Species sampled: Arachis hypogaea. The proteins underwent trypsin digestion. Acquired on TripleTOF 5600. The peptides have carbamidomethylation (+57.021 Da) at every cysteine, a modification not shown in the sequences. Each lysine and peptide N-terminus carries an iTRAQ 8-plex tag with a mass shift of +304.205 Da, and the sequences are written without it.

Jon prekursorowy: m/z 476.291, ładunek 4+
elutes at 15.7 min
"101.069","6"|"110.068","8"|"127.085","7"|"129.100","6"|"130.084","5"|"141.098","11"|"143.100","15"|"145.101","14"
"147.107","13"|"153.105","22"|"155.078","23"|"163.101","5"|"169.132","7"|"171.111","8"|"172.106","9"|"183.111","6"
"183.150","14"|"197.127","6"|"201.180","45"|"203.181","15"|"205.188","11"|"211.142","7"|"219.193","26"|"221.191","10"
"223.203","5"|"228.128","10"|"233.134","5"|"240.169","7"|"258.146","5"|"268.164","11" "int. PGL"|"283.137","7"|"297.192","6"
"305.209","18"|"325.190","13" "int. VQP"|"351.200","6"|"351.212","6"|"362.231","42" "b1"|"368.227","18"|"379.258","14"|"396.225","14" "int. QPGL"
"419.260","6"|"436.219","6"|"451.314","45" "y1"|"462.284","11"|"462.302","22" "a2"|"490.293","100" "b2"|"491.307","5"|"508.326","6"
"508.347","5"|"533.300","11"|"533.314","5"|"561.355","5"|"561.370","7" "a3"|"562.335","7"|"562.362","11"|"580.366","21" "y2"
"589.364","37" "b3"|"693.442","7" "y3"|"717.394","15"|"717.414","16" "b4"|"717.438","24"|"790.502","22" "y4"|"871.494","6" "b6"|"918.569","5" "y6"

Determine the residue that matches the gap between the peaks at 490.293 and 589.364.
The step is 99.071; valine (V) has residue mass 99.068 and matches it.

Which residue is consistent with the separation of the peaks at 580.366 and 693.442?
The step is 113.076; leucine or isoleucine (L/I) has residue mass 113.084 and matches it.

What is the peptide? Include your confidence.
GQVQPGLGAPLEK, probability 99%

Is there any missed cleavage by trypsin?
None were missed.

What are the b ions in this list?
b1, b2, b3, b4 and b6.